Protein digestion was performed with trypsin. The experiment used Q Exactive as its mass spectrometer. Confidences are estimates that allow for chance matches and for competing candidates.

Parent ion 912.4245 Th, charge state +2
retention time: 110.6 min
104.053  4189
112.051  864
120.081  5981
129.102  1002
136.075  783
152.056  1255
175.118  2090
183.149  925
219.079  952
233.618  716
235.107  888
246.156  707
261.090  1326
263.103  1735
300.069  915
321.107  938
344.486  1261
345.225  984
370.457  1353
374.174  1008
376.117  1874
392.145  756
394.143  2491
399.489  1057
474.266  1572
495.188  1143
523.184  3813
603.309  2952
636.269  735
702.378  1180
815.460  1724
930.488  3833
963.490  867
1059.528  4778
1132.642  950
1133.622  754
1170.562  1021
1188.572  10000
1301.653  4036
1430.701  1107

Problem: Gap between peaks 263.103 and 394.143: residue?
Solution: gap=131.040; residue=methionine (M); residue mass=131.040

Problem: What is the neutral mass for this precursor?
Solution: Computed: 1822.834 Da. Method: (m/z − 1.00728) × 2.

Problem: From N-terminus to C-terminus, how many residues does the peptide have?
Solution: 15 amino acid residues.

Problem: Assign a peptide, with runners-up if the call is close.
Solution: FDMEIEEDLVEEVAR - secure, 99%

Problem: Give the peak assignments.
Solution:
175.118	y1+
246.156	y2+
345.225	y3+
474.266	y4+
603.309	y5+
702.378	y6+
815.460	y7+
930.488	y8+
1059.528	y9+
1188.572	y10+
1301.653	y11+
1430.701	y12+
263.103	b2+
394.143	b3+
523.184	b4+
636.269	b5+
1170.562	y10-H2O+
235.107	a2+
495.188	a4+
261.090	int(ME)
374.174	int(MEI)
376.117	int(DME)
104.053	immonium M
120.081	immonium F